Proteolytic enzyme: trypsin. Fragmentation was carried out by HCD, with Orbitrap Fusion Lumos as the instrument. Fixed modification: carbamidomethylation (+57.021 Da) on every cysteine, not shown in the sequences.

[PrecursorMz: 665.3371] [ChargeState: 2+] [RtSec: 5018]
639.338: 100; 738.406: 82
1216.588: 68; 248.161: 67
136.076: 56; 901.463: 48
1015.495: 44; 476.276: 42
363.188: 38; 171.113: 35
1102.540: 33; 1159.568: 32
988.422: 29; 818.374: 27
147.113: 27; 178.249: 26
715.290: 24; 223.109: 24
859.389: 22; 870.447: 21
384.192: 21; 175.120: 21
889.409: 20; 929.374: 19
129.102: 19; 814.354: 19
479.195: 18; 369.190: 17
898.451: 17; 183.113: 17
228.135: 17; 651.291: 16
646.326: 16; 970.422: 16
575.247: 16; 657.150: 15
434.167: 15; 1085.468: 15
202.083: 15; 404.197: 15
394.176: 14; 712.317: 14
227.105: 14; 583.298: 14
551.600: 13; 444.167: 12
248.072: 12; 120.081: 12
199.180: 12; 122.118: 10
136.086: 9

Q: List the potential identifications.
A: LGGSNYVYLDTK, confident

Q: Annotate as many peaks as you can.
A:
mz,ion
129.10,y1-H2O
136.08,Y immonium
147.11,y1
171.11,b2
202.08,internal SN
228.14,b3
248.16,y2
363.19,y3
476.28,y4
575.25,b6-NH3
639.34,y5
738.41,y6
901.46,y7
1102.54,y9
1159.57,y10
1216.59,y11

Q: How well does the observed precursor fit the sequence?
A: The calculated m/z is 665.3379, so the error is -1.2 ppm.

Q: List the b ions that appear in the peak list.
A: b2 and b3.